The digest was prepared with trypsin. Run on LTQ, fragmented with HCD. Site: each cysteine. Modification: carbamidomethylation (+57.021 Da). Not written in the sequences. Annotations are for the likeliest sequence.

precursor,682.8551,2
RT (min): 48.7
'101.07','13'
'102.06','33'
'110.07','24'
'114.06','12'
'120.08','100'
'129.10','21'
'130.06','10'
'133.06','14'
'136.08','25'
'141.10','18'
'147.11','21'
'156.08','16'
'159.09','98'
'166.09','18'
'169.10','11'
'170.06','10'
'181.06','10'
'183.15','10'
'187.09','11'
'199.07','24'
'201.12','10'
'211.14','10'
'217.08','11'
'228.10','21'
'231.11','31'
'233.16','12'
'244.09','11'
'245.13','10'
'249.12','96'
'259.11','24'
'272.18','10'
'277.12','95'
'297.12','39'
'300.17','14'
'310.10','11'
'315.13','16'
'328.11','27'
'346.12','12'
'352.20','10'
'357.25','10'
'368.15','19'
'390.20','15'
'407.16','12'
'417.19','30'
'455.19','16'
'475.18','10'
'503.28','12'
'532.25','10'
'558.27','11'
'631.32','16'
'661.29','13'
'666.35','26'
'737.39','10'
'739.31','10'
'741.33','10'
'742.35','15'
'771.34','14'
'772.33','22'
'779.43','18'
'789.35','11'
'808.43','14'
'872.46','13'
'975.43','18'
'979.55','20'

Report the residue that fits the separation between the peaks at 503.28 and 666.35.
Taking the difference yields 163.07, in agreement with tyrosine (Y), residue mass 163.06.

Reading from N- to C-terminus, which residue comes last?
Lysine [K].

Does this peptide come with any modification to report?
Yes. Modification(s): acetylation on the N-terminus.

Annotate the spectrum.
147.11 y1 +K; 503.28 y4 +DQL; 666.35 y5 +Y; 779.43 y6 +L; 979.55 y8 +SL; 114.06 b1 +[Acetyl]-A; 228.10 b2 +N; 315.13 b3 +S; 129.10 y1-H2O; 297.12 b3-H2O; 368.15 b4-H2O; 455.19 b5-H2O; 101.07 imm(Q); 136.08 imm(Y)

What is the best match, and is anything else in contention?
[Acetyl]-ANSASLLYDQLK (confidence 0.99)